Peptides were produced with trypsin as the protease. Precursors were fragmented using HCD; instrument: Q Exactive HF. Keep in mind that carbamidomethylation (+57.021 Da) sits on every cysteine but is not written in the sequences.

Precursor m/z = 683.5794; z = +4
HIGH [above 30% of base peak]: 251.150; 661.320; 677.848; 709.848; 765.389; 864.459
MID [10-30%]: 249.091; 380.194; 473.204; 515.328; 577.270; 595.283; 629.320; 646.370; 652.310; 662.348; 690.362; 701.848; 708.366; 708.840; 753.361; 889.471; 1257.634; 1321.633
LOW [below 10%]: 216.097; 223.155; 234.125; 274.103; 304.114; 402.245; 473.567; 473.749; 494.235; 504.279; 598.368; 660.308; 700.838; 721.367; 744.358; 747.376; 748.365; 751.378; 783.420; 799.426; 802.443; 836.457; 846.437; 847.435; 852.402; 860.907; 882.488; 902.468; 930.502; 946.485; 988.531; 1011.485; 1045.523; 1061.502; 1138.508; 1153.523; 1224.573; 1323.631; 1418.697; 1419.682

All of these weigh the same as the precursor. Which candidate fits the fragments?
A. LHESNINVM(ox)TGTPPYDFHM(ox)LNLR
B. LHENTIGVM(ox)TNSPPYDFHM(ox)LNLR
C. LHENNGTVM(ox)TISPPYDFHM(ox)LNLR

B fits best.

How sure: 95%
Identified fragments: int NT 216.097, a(2) 223.155, int M(ox)T 249.091, b(2) 251.150, b(3) 380.194, y(3) 402.245, int PPYD 473.204, y(11)^3+ 473.567, y(7)^2+ 473.749, b(4) 494.235, y(4) 515.328, b(5)-H2O 577.270, b(5) 595.283, y(5)-CH4SO 598.368, y(10)-CH4SO^2+ 629.320, y(10)-H2O^2+ 652.310, y(10)^2+ 661.320, y(11)-CH4SO^2+ 677.848, b(6)-H2O 690.362, y(11)-H2O^2+ 700.838, b(6) 708.366, y(11)^2+ 709.848, y(12)-CH4SO^2+ 721.367, y(12)-H2O^2+ 744.358, b(7)-H2O 747.376, b(7)-NH3 748.365, y(12)^2+ 753.361, b(7) 765.389, y(6) 799.426, a(8) 836.457, b(8)-H2O 846.437, b(8)-NH3 847.435, y(14)-NH3^2+ 852.402, y(14)^2+ 860.907, b(8) 864.459, y(7)-CH4SO 882.488, y(7) 946.485, b(9) 1011.485, y(9) 1224.573, y(10)-CH4SO 1257.634, y(10) 1321.633, y(11) 1418.697